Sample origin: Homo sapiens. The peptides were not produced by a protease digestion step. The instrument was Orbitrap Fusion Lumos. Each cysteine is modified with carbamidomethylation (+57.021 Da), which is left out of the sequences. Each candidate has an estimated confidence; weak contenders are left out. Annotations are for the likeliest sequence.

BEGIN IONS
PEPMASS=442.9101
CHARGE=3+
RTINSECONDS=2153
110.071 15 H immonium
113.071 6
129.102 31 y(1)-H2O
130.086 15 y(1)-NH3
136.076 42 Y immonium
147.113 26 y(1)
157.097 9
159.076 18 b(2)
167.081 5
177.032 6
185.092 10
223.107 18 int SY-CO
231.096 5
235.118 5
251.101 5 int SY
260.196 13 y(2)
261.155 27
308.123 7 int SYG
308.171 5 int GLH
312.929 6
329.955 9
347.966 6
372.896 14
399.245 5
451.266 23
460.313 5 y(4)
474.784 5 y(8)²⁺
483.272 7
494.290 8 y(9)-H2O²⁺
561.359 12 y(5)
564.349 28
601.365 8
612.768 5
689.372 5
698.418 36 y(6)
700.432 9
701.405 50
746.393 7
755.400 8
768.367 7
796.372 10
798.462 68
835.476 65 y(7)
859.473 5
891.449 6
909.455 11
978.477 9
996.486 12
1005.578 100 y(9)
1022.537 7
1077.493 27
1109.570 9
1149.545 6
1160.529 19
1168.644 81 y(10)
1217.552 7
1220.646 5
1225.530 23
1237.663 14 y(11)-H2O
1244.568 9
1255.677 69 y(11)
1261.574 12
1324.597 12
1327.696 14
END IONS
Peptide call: ASYGLHHTSLLK (0.99)
Cleavages seen: 10 of 11